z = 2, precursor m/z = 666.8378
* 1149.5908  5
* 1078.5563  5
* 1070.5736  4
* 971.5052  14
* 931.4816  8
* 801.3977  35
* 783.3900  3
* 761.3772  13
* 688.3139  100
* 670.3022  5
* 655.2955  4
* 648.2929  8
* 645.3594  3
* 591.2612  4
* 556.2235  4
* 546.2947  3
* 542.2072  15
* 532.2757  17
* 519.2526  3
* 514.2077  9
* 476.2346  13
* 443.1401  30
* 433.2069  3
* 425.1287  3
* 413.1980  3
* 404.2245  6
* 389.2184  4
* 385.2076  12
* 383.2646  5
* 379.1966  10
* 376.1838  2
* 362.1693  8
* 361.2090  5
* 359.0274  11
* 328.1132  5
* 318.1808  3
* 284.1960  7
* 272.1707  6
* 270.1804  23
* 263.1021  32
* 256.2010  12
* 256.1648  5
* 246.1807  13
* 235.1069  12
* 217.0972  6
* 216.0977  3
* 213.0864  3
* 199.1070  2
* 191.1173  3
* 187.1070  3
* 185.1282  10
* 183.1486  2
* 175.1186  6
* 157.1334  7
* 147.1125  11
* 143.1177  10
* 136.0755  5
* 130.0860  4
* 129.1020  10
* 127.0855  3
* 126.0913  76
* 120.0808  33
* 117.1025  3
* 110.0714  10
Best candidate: FDVK[+42.0106]IPDDDVK - 99%
Modifications: acetylation on K4
Formula: C60H93N13O21
Error: +0.1 ppm
Intensity explained: 74%
Bonds covered: 9 of 10
From protein: Acyl carrier protein (acpP, Q7AKN8)
Fragment annotation:
y1 +K	147.1125
y2 +V	246.1807
y3 +D	361.2090
y4 +D	476.2346
y5 +D	591.2612
y6 +P	688.3139
y7 +I	801.3977
y8 +K[+42.0106]	971.5052
y9 +V	1070.5736
b2 +FD	263.1021
b3 +V	362.1693
b4 +K[+42.0106]	532.2757
b5 +I	645.3594
y1-H2O	129.1020
y1-NH3	130.0860
y6-H2O	670.3022
y7-H2O	783.3900
a2	235.1069
internal PD	213.0864
internal K[+42.0106]I-CO	256.2010
internal VK[+42.0106]	270.1804
internal K[+42.0106]I	284.1960
internal PDD	328.1132
internal VK[+42.0106]I	383.2646
internal DVK[+42.0106]	385.2076
internal PDDD	443.1401
internal PDDDV	542.2072
immonium F	120.0808
immonium K(ac)-NH3	126.0913
immonium K(ac)	143.1177

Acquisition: Sample species: Streptomyces coelicolor. Sample details: strain: M145; material: mycelium cells; medium: TSB with 50 mM glucose; time: log phase, 2 days. The protease used was trypsin. Instrument: Q Exactive HF-X; fragmentation: HCD.